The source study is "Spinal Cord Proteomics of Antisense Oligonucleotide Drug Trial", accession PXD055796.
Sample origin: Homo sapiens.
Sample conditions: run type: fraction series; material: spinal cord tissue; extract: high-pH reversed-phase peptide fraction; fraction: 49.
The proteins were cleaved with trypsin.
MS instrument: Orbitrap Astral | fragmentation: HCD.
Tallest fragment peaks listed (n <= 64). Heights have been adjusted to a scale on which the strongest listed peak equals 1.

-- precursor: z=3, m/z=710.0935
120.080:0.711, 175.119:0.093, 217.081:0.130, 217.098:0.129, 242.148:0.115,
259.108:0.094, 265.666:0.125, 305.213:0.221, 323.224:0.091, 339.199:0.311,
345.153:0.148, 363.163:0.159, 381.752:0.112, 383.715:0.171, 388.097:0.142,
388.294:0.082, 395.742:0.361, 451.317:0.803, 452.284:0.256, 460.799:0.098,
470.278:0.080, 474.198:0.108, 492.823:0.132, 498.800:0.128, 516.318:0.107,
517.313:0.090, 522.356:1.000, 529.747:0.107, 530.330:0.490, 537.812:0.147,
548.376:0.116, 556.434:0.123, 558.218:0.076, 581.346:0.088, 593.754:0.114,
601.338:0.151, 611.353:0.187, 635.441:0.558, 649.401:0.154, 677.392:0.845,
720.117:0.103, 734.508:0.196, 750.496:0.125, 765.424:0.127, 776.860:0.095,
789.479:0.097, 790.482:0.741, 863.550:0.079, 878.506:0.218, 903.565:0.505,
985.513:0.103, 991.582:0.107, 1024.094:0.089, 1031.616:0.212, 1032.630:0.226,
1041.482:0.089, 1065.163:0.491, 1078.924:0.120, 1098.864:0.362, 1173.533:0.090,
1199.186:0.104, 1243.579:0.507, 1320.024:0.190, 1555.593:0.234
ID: [TMTpro]-PQFLLQFSEVLAK[TMTpro]
Confidence: 99%
Modified residues: a TMTpro tag on the N-terminus and a TMTpro tag on K13 | Intensity explained: 49% | Protein: Proline dehydrogenase 1, mitochondrial (PRODH, O43272) | Protein positions: 241-253 | Species: Homo sapiens | Observed mass: 2127.259 Da
Fragment assignments:
120.080:0.711 "F immonium", 175.119:0.093 "?", 217.081:0.130 "int. SE", 217.098:0.129 "?", 242.148:0.115 "int. LQ",
259.108:0.094 "?", 265.666:0.125 "?", 305.213:0.221 "intact tag", 323.224:0.091 "?", 339.199:0.311 "?",
345.153:0.148 "int. QFS-H2O", 363.163:0.159 "int. QFS", 381.752:0.112 "?", 383.715:0.171 "?", 388.097:0.142 "?",
388.294:0.082 "?", 395.742:0.361 "?", 451.317:0.803 "y1+", 452.284:0.256 "?", 460.799:0.098 "?",
470.278:0.080 "?", 474.198:0.108 "?", 492.823:0.132 "?", 498.800:0.128 "?", 516.318:0.107 "?",
517.313:0.090 "?", 522.356:1.000 "y2+", 529.747:0.107 "?", 530.330:0.490 "b2+", 537.812:0.147 "?",
548.376:0.116 "?", 556.434:0.123 "?", 558.218:0.076 "?", 581.346:0.088 "?", 593.754:0.114 "?",
601.338:0.151 "?", 611.353:0.187 "?", 635.441:0.558 "y3+", 649.401:0.154 "a3+", 677.392:0.845 "b3+",
720.117:0.103 "?", 734.508:0.196 "y4+", 750.496:0.125 "?", 765.424:0.127 "?", 776.860:0.095 "?",
789.479:0.097 "?", 790.482:0.741 "b4+", 863.550:0.079 "y5+", 878.506:0.218 "?", 903.565:0.505 "b5+",
985.513:0.103 "?", 991.582:0.107 "?", 1024.094:0.089 "?", 1031.616:0.212 "b6+", 1032.630:0.226 "?",
1041.482:0.089 "?", 1065.163:0.491 "?", 1078.924:0.120 "?", 1098.864:0.362 "?", 1173.533:0.090 "?",
1199.186:0.104 "?", 1243.579:0.507 "?", 1320.024:0.190 "?", 1555.593:0.234 "?"